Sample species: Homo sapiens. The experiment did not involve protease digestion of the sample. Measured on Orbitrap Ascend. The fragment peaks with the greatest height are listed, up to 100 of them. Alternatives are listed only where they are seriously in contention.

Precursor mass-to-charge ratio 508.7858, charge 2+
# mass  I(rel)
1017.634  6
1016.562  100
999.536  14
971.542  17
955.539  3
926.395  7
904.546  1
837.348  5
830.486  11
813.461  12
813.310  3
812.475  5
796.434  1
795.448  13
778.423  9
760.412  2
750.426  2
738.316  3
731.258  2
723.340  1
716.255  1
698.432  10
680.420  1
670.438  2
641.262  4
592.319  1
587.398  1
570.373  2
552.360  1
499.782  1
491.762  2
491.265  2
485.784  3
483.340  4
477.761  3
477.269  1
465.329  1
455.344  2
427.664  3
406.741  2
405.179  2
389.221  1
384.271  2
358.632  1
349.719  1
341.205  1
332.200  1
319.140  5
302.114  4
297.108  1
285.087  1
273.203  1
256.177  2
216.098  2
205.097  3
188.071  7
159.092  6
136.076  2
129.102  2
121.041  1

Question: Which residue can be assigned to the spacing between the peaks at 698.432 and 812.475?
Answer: The difference is 114.043, which corresponds to asparagine (N), residue mass 114.043.

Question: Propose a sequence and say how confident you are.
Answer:
1. RVKVSQNW, probability 0.99

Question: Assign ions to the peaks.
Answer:
1016.562	precursor
795.448	b_7-17
698.432	b_6
159.092	imm. W
812.475	b_7
319.140	y_2
483.340	b_4
302.114	y_2-17
205.097	y_1
406.741	b_7(2+)
670.438	a_6
256.177	b_2
570.373	b_5
384.271	b_3
455.344	a_4
499.782	precursor-18(2+)
341.205	b_6-17(2+)
465.329	b_4-18
552.360	b_5-18
349.719	b_6(2+)
680.420	b_6-18

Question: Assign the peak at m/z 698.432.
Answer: The peak at m/z 698.432 comes from b_6, that is, the first 6 residues (RVKVSQ), charge 1+.

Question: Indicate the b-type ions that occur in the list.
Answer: b2, b3, b4, b5, b6 and b7.

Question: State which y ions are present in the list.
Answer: y1 and y2.